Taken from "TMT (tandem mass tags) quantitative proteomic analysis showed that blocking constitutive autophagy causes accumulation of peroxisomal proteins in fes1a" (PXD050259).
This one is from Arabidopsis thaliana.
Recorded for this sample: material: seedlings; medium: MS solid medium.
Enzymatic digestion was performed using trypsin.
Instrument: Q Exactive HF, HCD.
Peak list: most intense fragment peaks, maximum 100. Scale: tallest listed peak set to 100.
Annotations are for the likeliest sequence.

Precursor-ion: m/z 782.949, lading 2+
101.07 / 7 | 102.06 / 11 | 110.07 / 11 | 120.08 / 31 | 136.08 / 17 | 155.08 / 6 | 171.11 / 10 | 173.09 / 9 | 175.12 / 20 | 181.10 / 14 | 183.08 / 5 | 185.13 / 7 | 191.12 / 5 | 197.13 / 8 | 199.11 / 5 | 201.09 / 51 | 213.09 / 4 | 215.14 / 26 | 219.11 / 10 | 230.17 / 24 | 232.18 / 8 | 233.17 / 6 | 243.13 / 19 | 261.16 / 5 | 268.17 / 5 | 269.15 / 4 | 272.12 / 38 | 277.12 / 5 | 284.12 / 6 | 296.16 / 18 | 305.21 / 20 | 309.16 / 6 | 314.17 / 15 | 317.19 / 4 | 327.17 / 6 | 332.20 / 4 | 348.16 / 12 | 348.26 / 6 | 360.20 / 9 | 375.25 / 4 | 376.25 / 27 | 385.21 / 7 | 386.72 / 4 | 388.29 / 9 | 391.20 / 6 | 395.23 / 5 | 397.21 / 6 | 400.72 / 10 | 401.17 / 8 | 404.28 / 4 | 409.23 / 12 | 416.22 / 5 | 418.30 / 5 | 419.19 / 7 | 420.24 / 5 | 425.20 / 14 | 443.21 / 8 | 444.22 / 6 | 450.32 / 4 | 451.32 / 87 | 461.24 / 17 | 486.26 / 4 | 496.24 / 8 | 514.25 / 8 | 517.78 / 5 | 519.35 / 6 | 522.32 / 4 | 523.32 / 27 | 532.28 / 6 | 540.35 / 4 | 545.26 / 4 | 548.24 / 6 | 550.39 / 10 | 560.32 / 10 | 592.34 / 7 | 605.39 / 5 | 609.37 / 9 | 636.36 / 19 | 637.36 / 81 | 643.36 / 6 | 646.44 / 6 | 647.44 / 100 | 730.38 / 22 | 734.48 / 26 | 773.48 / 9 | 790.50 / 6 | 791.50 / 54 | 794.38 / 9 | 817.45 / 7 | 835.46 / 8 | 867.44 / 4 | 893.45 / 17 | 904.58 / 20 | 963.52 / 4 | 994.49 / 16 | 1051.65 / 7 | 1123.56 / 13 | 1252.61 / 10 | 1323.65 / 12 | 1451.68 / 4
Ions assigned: y1 +K[+304.2071] (451.32), y2 +V (550.39), y3 +P (647.44), y4 +S (734.48), y5 +G (791.50), y6 +L (904.58), y7 +F (1051.65), b2 +EI (243.13), b3 +A (314.17), b4 +E (443.21), b5 +A (514.25), y5-H2O (773.48), b3-H2O (296.16), b4-H2O (425.20), b5-H2O (496.24), a1 (102.06), a2 (215.14), a5 (486.26), int. AEA (272.12), int. AFL (332.20), int. EAF (348.16), int. IAEA (385.21), int. AEAF (419.19), F immonium (120.08), tag ion (305.21)
ID: EIAEAFLGSPVK[+304.2071]
Certainty: 0.99
Mods: a TMTpro tag on K12
Elemental formula: C66[13C]7H118N14[15N]2O21
Calculated mass: 1563.8833 Da
Bonds covered: 10 of 11
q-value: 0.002